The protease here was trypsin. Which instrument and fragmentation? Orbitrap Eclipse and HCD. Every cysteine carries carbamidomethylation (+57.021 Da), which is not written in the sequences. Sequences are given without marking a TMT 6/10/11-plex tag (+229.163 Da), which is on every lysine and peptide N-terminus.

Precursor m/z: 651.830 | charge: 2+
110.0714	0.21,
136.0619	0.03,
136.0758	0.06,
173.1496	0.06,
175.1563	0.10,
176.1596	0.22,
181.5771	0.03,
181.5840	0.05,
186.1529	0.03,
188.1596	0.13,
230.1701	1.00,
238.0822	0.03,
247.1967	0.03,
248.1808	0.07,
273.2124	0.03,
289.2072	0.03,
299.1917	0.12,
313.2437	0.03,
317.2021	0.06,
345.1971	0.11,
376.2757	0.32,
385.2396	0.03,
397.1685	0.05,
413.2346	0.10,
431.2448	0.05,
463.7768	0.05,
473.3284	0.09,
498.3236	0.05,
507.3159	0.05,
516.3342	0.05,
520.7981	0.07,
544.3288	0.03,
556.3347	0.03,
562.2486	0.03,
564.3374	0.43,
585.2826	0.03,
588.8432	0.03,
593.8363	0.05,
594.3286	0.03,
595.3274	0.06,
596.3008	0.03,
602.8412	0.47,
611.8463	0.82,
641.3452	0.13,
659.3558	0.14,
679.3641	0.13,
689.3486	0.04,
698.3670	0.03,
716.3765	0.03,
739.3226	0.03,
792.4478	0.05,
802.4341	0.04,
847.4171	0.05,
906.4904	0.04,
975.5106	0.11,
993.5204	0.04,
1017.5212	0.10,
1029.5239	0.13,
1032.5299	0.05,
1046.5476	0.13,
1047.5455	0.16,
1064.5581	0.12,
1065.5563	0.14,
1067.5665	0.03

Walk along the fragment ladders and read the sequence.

Neutral precursor mass: 1301.645 Da, from m/z 651.830 at charge 2+.

We read the y series from the C-terminus, starting from water plus a proton (19.018):
y1 376.2757: +357.2579 = K(+229.16)
y2 507.3159: +131.0402 = M
y3 564.3374: +57.0215 = G
y4 679.3641: +115.0267 = D
y5 792.4478: +113.0837 = L/I
y6 906.4904: +114.0426 = N
Remainder from the last y ion to MH+: 396.16 = S(+79.97) with the terminal +229.16

The b ions, taken from the N-terminus, build up from a proton (1.007):
b1 397.1685: +396.1612 = S(+79.97) with the terminal +229.16
b ion 739.3226: +342.1541 = an unread stretch
Remaining mass between the last b ion and MH+ - H2O: 545.32 = an unread stretch

Match = S[+79.9663]NIDGMK, mass (calc.) = 1301.646 Da. These steps cannot tell L from I.

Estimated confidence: firm, 99%
Fragment matches: 230.1701 is whole tag, 376.2757 is y1, 397.1685 is b1, 413.2346 is b2-H3PO4, 507.3159 is y2, 564.3374 is y3, 596.3008 is a3, 602.8412 is precursor-H3PO4 2+, 641.3452 is b4-H3PO4, 679.3641 is y4, 698.3670 is b5-H3PO4, 739.3226 is b4, 792.4478 is y5, 906.4904 is y6